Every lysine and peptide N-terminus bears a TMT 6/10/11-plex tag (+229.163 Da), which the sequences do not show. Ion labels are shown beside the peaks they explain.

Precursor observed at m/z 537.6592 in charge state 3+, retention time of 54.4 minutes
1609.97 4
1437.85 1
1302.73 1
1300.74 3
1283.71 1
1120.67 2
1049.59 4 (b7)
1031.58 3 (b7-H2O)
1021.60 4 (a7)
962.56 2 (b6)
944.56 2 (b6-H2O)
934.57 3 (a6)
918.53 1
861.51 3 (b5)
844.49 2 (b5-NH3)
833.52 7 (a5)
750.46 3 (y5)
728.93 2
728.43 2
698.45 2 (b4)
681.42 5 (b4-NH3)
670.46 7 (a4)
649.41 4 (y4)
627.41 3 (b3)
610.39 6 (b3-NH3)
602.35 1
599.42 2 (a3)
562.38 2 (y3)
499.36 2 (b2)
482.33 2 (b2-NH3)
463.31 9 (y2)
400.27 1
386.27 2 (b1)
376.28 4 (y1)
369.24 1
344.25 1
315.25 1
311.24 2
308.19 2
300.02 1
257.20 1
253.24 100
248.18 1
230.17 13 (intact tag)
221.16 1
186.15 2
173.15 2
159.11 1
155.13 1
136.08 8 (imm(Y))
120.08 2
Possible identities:
1. RLQAYTSVSK, 0.99
Formula: C66[13C]8H125N17[15N]2O20
Calculated mass: 1609.9557 Da
Precursor error: +0.0 ppm
Intensity explained: 43%
Cleavages seen: 9 of 9
Organism: Homo sapiens
Specificity: one end was not made by the enzyme

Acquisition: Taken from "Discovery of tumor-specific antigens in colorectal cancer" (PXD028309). The material is from Homo sapiens. Sample conditions: material: colon tissue (tumor and matched normal adjacent tissue); clinical group: colorectal cancer patient; extract: MHC class I immunoprecipitation (W6/32); tmt channels: normal adjacent tissue (126) and tumor (127N). Digest: trypsin. The data come from Orbitrap Exploris 480.